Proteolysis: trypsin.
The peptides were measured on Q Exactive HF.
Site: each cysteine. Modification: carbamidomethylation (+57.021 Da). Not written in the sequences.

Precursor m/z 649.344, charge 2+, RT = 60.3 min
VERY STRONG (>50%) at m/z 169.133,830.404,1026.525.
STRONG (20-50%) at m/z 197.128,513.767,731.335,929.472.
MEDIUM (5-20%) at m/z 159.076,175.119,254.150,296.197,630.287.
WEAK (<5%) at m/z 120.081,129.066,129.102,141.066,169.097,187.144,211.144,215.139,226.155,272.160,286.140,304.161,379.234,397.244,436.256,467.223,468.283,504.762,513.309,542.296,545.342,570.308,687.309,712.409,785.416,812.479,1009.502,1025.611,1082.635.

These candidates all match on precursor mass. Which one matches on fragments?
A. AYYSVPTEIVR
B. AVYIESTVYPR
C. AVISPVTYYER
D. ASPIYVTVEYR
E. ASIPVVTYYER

ASIPVVTYYER, candidate E. Matched b and y ion counts: 1 for A, 2 for B, 7 for C, 5 for D and 13 for E.

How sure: firm, 99%
Interpreted peaks: [(175.119, "y_1"), (304.161, "y_2"), (467.223, "y_3"), (630.287, "y_4"), (731.335, "y_5"), (830.404, "y_6"), (929.472, "y_7"), (1026.525, "y_8"), (513.767, "y_8++"), (570.308, "y_9++"), (159.076, "b_2"), (272.160, "b_3"), (468.283, "b_5"), (1009.502, "y_8-NH3"), (504.762, "y_8-H2O++"), (141.066, "b_2-H2O"), (254.150, "b_3-H2O"), (169.133, "internal PV-CO"), (197.128, "internal PV"), (211.144, "internal IP"), (296.197, "internal PVV"), (397.244, "internal SIPV")]